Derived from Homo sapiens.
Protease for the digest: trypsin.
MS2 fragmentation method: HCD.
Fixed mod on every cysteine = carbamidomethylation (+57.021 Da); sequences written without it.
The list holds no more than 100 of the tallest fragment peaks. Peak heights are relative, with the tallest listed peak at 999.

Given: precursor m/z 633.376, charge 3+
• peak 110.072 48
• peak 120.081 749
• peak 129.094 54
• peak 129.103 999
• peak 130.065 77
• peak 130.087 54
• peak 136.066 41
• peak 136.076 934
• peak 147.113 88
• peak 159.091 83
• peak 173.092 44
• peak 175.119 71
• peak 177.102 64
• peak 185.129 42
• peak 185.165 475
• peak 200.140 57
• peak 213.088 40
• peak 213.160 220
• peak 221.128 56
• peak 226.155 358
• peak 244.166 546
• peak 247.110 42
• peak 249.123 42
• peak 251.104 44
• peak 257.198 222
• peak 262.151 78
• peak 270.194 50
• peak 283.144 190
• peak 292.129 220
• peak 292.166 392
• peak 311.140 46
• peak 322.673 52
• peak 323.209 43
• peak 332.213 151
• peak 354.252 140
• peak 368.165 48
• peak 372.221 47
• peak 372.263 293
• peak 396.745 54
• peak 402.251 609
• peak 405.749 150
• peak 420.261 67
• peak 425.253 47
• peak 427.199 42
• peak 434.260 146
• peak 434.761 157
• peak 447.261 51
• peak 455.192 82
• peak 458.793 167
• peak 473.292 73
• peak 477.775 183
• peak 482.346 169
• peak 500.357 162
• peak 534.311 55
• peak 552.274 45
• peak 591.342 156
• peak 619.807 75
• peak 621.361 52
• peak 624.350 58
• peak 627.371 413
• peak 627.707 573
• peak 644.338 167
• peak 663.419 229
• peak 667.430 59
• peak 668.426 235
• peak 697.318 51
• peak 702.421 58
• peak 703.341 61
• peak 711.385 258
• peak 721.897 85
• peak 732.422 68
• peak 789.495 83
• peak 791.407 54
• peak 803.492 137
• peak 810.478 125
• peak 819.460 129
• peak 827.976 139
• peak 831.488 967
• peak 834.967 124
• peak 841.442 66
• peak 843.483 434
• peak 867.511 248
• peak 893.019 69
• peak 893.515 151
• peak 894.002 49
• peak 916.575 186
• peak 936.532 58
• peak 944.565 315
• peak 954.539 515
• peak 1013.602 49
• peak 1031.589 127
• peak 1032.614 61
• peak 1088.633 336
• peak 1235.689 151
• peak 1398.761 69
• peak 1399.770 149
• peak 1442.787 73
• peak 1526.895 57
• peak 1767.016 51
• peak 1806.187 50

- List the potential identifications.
  LVLRWYLSGFYKKPK
Match probability: 0.99
Other contenders: n/a

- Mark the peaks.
  120.08 (imm F), 129.10 (y1-H2O), 130.09 (y1-NH3), 136.08 (imm Y), 147.11 (y1), 159.09 (imm W), 185.17 (a2), 213.16 (b2), 226.16 (y2-H2O), 244.17 (y2), 257.20 (int(KK)), 270.19 (int(LR)), 283.14 (int(FY-CO)), 292.13 (int(SGF)), 292.17 (int(YK)), 311.14 (int(FY)), 332.21 (y5²⁺), 354.25 (y3-H2O), 372.26 (y3), 405.75 (y6²⁺), 420.26 (int(YKK)), 434.26 (y7²⁺), 434.76 (y7²⁺ M+1), 455.19 (int(SGFY)), 477.78 (y8²⁺), 482.35 (b4), 500.36 (y4), 534.31 (y9²⁺), 627.37 (precursor-H2O³⁺), 627.71 (precursor-NH3³⁺), 663.42 (y5), 668.43 (b5), 803.49 (a6), 810.48 (y6), 819.46 (b13-NH3²⁺), 827.98 (b13²⁺), 831.49 (b6), 834.97 (y13-NH3²⁺), 843.48 (y13²⁺), 867.51 (y7), 893.02 (y14²⁺), 916.58 (a7), 936.53 (y8-H2O), 944.57 (b7), 954.54 (y8), 1013.60 (b8-H2O), 1088.63 (b9), 1235.69 (b10), 1398.76 (b11), 1767.02 (y14-H2O)

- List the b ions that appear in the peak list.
  b2, b4, b5, b6, b7, b9, b10, b11 and b13.

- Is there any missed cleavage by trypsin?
  The count is 2, after R4 and K12.

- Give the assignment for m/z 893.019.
  m/z: 893.019 | Ion: y14²⁺ | Description: the last 14 residues (VLRWYLSGFYKKPK), charge 2+

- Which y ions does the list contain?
  y1, y2, y3, y4, y5, y6, y7, y8, y9, y13 and y14.